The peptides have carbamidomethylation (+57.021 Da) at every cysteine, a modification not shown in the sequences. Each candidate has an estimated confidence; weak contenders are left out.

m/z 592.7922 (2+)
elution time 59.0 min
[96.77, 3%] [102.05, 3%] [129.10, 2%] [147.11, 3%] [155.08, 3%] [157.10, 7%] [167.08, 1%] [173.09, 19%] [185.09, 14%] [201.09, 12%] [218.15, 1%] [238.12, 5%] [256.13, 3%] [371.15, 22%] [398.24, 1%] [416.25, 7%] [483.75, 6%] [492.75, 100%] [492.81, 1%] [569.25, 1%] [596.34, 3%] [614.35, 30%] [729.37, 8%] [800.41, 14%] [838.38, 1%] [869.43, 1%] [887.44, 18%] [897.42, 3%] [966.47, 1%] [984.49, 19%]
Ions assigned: 492.75 -> y10 2+, 614.35 -> y6, 371.15 -> internal PSAD, 984.49 -> y10, 173.09 -> a2, 887.44 -> y9, 800.41 -> y8, 185.09 -> internal PS, 201.09 -> b2, 729.37 -> y7, 416.25 -> y4, 157.10 -> internal PS-CO, 483.75 -> y10-H2O 2+, 238.12 -> internal PSA-H2O, 256.13 -> internal PSA, 596.34 -> y6-H2O, 102.05 -> Imm-E, 147.11 -> y1, 129.10 -> y1-H2O, 218.15 -> y2, 167.08 -> internal PS-H2O, 869.43 -> y9-H2O, 569.25 -> internal PSADPT, 398.24 -> y4-H2O
First choice: AEPSADPTPTAK
Estimated confidence: near certain
Calculated monoisotopic mass: 1183.5721 Da
Precursor error: -1.9 ppm
Explained intensity: 96%
Backbone bonds with an ion: 8 of 11
Order not shown by the fragments: A1-E2, P7-T8, P9-T10

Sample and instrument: Conditions of this sample: organism: Synechococcus; treatment: cyanophage infection. Digestion enzyme: trypsin. Measured on Q Exactive (HCD).